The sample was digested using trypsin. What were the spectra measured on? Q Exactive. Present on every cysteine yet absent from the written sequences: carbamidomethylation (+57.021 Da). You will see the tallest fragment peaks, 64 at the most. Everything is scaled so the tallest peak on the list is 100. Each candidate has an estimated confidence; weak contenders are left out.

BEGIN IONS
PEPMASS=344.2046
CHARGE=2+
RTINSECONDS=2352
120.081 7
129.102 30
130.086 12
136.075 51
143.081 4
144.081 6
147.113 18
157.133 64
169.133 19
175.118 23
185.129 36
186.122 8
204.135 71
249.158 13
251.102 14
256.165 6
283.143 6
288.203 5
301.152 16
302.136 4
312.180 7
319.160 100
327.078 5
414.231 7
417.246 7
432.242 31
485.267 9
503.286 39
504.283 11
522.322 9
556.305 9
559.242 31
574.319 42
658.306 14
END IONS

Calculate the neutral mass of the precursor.
Using (m/z − 1.00728) × 2, the mass is 686.395 Da.

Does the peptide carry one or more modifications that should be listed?
Yes - deamidation on N5.

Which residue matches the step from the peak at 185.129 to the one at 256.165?
The spacing of 71.036 matches alanine (A), whose residue mass is 71.037.

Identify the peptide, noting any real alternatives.
LAALN[Deamidated]GK, confident, 99%

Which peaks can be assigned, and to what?
319.16 y3
204.14 y2
157.13 a2
574.32 y6
503.29 y5
185.13 b2
432.24 y4
129.10 y1-18
147.11 y1
301.15 y3-18
130.09 y1-17
186.12 y2-18
256.17 b3
302.14 y3-17
143.08 internal AA